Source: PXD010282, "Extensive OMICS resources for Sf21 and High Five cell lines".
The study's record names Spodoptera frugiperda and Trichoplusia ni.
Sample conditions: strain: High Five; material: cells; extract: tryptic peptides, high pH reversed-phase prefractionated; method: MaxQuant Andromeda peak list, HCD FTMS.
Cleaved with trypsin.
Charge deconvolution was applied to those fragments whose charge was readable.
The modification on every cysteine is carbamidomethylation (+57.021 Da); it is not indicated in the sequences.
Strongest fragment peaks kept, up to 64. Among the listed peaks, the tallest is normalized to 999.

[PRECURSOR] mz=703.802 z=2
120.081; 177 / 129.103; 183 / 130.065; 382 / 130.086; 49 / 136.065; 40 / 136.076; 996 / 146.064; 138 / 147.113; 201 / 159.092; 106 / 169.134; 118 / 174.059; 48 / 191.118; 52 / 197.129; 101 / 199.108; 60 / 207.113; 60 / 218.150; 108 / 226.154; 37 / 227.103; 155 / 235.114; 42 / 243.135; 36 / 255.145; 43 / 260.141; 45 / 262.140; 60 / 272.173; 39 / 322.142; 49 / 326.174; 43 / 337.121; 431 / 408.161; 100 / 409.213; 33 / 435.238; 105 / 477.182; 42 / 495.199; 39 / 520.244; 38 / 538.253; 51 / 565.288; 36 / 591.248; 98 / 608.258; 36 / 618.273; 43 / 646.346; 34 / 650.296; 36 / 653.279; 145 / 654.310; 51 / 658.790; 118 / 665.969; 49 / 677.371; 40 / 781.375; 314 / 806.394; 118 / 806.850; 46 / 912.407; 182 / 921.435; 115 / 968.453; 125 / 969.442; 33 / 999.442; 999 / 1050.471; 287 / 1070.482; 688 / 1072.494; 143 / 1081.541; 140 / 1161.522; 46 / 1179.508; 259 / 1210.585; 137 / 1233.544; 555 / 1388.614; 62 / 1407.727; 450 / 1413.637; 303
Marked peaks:
147.113	y1
262.140	y2
409.213	y3
538.253	y4
653.279	y5
781.375	y6
912.407	y7
999.442	y8
1070.482	y9
1233.544	y10
174.059	b1
337.121	b2
408.161	b3
495.199	b4
129.103	y1-H2O
130.086	y1-NH3
520.244	y4-H2O
477.182	b4-H2O
146.064	a1
260.141	internal MK
322.142	internal YAS
120.081	Imm-F
136.076	Imm-Y
Match: (ac)-MYASMKDEFDK
Est. probability: 99%
Other contenders: none found
Modifications: acetylation on the N-terminus
Theoretical neutral mass: 1405.5894 Da
Bonds covered: 10 of 10
Protein: Phytanoyl-CoA dioxygenase domain-containing protein 1 homolog (LOC113507424, A0A7E5WYY6)
Position in protein: 1-11
Organism: Trichoplusia ni
Neutral mass: 1405.589 Da
Stretches of unproven order: none